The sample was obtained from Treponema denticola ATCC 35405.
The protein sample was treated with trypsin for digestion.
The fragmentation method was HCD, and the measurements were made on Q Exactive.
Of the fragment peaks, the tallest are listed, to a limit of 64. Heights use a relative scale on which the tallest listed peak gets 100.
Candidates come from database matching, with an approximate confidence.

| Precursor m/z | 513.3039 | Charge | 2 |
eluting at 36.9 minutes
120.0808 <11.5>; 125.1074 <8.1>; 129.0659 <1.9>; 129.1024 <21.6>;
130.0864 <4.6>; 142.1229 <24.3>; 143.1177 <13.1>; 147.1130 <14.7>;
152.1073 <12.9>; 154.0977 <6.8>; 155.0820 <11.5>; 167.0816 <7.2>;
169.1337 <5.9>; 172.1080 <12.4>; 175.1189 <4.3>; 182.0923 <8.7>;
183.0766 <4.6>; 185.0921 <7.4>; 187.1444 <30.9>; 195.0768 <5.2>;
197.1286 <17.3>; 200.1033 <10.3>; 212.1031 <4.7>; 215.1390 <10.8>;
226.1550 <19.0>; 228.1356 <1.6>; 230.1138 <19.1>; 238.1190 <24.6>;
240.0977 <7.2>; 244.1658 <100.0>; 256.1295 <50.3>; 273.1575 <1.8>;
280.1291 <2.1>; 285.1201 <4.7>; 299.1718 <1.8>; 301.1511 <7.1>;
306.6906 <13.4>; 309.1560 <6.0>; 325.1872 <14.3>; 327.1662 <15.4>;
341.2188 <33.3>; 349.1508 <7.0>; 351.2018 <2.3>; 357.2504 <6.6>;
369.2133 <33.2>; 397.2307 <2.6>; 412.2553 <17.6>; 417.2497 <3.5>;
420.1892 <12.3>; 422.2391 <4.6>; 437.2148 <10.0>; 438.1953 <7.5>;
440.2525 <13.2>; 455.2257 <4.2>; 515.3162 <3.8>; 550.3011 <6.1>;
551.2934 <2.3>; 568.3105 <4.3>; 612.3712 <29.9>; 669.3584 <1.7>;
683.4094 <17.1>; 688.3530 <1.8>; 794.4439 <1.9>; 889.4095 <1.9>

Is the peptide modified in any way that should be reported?
No, none to report.

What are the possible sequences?
LTQAPSAIPK 0.99

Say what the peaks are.
129.1024 = y1-H2O | 130.0864 = y1-NH3 | 147.1130 = y1 | 187.1444 = a2 | 197.1286 = b2-H2O | 215.1390 = b2 | 226.1550 = y2-H2O | 238.1190 = int(APS-H2O) | 244.1658 = y2 | 256.1295 = int(APS) | 301.1511 = int(TQA) | 306.6906 = y6 2+ | 325.1872 = b3-H2O | 327.1662 = int(APSA) | 357.2504 = y3 | 369.2133 = int(PSAI) | 397.2307 = y8-H2O 2+ | 515.3162 = y5 | 612.3712 = y6 | 669.3584 = b7 | 683.4094 = y7 | 794.4439 = y8-NH3

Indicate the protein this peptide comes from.
Surface antigen, putative (TDE_2735, Q73J41), residues 355 to 364.